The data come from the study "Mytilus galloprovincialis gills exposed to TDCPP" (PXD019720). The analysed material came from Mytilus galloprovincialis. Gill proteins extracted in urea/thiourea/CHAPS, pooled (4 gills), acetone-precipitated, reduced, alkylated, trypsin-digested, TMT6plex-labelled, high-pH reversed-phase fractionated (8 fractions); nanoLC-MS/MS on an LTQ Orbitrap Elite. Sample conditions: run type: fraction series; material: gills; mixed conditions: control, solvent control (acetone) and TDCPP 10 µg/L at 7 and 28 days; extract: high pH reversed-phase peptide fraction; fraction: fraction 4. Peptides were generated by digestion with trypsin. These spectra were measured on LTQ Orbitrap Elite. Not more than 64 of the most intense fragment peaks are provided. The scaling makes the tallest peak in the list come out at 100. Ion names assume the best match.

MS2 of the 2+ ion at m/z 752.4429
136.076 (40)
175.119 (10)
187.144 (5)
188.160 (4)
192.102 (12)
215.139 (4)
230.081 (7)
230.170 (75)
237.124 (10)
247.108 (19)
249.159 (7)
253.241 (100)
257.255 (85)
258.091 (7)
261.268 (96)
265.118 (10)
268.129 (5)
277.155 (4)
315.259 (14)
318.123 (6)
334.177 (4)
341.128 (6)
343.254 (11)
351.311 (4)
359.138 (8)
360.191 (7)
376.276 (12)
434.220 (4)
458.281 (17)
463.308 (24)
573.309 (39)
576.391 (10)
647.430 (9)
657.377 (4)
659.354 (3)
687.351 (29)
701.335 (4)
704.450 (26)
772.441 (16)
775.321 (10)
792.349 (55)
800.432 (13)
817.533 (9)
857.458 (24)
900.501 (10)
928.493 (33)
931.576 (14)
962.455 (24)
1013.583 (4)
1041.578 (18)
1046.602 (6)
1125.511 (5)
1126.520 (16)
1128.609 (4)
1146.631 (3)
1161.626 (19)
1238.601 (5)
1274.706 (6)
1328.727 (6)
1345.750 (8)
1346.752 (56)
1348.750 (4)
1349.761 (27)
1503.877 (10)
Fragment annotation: y1 = 376.28, y2 = 463.31, y3 = 576.39, y4 = 647.43, y5 = 704.45, y6 = 817.53, y7 = 931.58, y8 = 1046.60, y9 = 1161.63, b1 = 343.25, b2 = 458.28, b3 = 573.31, b4 = 687.35, b5 = 800.43, b6 = 857.46, b7 = 928.49, b8 = 1041.58, b9 = 1128.61, a1 = 315.26, a4 = 659.35, a5 = 772.44, a7 = 900.50, a8 = 1013.58, precursor = 1503.88, cleaved tag = 230.17
Interpretation: [TMT6plex]-IDDNLGAISK[TMT6plex]
ID confidence: very strong
Modified residues: a TMT 6/10/11-plex tag on the N-terminus and a TMT 6/10/11-plex tag on K10; Formula: C60[13C]8H116N14[15N]2O21; Theoretical neutral mass: 1502.8710 Da; Precursor error: +0.2 ppm; Protein match: adenylate kinase (MGAL_10B065799, A0A8B6BEU5); Precursor neutral mass: 1502.871 Da; Residues the ladder does not order: none